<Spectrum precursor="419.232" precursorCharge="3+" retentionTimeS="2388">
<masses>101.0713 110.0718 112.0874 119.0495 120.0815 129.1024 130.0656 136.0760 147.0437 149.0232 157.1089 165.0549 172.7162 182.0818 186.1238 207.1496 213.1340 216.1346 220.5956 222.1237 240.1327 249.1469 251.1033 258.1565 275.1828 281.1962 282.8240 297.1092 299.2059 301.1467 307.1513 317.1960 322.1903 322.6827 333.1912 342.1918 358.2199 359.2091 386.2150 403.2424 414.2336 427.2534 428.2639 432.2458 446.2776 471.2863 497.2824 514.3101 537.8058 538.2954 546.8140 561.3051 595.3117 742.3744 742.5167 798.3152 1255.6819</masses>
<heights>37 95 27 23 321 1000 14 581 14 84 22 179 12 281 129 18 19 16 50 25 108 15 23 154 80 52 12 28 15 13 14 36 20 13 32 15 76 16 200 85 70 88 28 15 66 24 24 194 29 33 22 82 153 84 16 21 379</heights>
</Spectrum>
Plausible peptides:
1. RTQKFGKLDY: 0.99
Chemical formula: C57H90N16O16; Monoisotopic mass: 1254.6721 Da; Matched intensity: 57%; Protein match: Arylsulfatase K (ARSK, Q6UWY0); Protein's organism: Homo sapiens; Neutral mass: 1254.674 Da
Fragment ions: immonium Q (101.0713), immonium R-17 (112.0874), immonium F (120.0815), immonium Y (136.0760), y1 (182.0818), internal GK (186.1238), b4-17^2 (249.1469), b2 (258.1565), y2 (297.1092), internal GKL (299.2059), b5-18^2 (322.1903), b5-17^2 (322.6827), internal KFG (333.1912), a3 (358.2199), b3 (386.2150), internal GKLD (414.2336), internal FGKL (446.2776), b8-18^2 (471.2863), b4-17 (497.2824), b4 (514.3101), b9^2 (537.8058), y4 (538.2954), y5 (595.3117), y6 (742.3744), prec (1255.6819)

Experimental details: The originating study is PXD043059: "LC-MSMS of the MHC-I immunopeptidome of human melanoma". Species sampled: Homo sapiens. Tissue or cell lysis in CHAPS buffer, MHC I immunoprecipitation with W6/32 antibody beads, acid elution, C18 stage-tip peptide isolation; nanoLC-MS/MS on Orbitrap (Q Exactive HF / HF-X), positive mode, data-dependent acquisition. Conditions of this sample: extract: MHC class I immunoprecipitated peptides. The peptides went into the measurement without being digested by a protease.